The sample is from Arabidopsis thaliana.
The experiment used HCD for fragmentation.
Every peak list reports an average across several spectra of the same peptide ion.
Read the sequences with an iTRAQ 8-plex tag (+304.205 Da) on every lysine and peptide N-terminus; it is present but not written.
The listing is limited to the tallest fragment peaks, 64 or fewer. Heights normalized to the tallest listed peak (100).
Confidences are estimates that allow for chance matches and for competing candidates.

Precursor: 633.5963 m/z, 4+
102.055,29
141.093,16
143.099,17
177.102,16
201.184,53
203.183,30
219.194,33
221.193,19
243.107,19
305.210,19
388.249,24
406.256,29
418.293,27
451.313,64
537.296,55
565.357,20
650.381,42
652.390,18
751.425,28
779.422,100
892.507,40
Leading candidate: TMLELLNQLDGFEASNK (confidence 99%)
Intensity explained: 66% | Cleavages seen: 8 of 16 | Residues the ladder does not order: L6-A14
Assigned peaks: 102.055 imm. E, 243.107 int(NQ), 305.210 tag ion, 406.256 b1, 451.313 y1, 537.296 b2, 565.357 y2, 650.381 b3, 652.390 y3, 751.425 a4, 779.422 b4, 892.507 b5